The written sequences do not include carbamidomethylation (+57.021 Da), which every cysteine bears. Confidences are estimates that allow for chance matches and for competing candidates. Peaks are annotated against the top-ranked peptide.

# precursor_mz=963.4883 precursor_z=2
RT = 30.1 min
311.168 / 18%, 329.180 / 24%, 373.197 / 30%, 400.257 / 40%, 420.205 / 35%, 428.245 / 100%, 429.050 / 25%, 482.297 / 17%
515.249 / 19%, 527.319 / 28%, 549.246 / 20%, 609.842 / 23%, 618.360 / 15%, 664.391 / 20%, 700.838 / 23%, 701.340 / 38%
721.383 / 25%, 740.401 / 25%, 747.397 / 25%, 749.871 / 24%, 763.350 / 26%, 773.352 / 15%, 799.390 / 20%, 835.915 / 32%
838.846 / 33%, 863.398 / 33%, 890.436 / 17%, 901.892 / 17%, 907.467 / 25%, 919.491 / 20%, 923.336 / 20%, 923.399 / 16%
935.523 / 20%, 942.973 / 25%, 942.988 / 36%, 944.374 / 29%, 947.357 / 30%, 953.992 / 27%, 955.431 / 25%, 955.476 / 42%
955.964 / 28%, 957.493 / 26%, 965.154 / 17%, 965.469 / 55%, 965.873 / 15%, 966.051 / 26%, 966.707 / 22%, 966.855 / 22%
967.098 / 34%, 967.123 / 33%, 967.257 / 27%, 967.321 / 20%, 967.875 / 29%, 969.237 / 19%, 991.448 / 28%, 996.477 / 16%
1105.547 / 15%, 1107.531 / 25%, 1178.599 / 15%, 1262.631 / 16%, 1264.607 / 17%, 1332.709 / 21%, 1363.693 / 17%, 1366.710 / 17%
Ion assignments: y4 420.205, y5 549.246, y8 863.398, y9 991.448, y12 1262.631, y14(2+) 749.871, y15(2+) 799.390, b4 329.180, b5 428.245, b6 527.319, b8 721.383, b10 935.523, b18(2+) 890.436, b4-H2O 311.168
Possible peptides: {"VGTAVVHGTIQTVNEDTGK": "99%"}
Modifications: none; Elemental formula: C81H136N24O30; Calculated mass: 1924.9854 Da; Intensity explained: 25%; Bond coverage: 10 of 18; Measured neutral mass: 1924.962 Da; Peptide ends: one end was not made by the enzyme

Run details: Recorded for this sample: organism: Macaca fascicularis; material: sperm. For digestion, trypsin was used. For these measurements the instrument was timsTOF Pro.